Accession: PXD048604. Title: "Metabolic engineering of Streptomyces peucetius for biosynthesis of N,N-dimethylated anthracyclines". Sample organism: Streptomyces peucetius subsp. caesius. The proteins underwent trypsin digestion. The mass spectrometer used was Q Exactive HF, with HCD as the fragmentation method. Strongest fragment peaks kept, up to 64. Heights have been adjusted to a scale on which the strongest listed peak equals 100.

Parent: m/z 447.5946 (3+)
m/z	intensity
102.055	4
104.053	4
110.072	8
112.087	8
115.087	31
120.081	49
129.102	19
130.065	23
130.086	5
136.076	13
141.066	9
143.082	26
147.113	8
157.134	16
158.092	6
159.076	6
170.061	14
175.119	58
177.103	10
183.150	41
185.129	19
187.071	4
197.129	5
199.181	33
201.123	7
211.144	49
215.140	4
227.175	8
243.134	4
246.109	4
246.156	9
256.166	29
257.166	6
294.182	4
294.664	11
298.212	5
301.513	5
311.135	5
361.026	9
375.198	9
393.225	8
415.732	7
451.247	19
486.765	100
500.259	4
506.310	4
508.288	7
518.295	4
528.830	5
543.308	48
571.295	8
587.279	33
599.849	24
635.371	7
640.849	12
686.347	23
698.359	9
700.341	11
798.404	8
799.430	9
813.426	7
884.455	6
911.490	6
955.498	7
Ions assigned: 175.119 = y1+ | 294.664 = y5++ | 415.732 = y7++ | 451.247 = y8++ | 486.765 = y9++ | 543.308 = y10++ | 599.849 = y11++ | 635.371 = y12++ | 143.082 = b2+ | 256.166 = b3+ | 158.092 = y1-NH3+ | 500.259 = y4-NH3+ | 571.295 = y5-NH3+ | 700.341 = y6-NH3+ | 813.426 = y7-NH3+ | 884.455 = y8-NH3+ | 955.498 = y9-NH3+ | 115.087 = a2+ | 157.134 = internal AL-CO | 185.129 = internal AL | 199.181 = internal LI-CO | 215.140 = internal LE-CO | 227.175 = internal LI | 243.134 = internal LE | 298.212 = internal ALI | 102.055 = Imm-E | 112.087 = Imm-R-NH3
Rank 1: AALIAALEAARDR
P(correct): 0.99
PTMs: none | Chemical formula: C57H101N19O18 | Precursor error: +3.6 ppm | Bond coverage: 8 of 12 | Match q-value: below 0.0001 | Protein match: Pyrroline-5-carboxylate reductase (proC, A0ABY6ID31) | Organism: Streptomyces peucetius | Residues the ladder does not order: L7-E8, A9-D12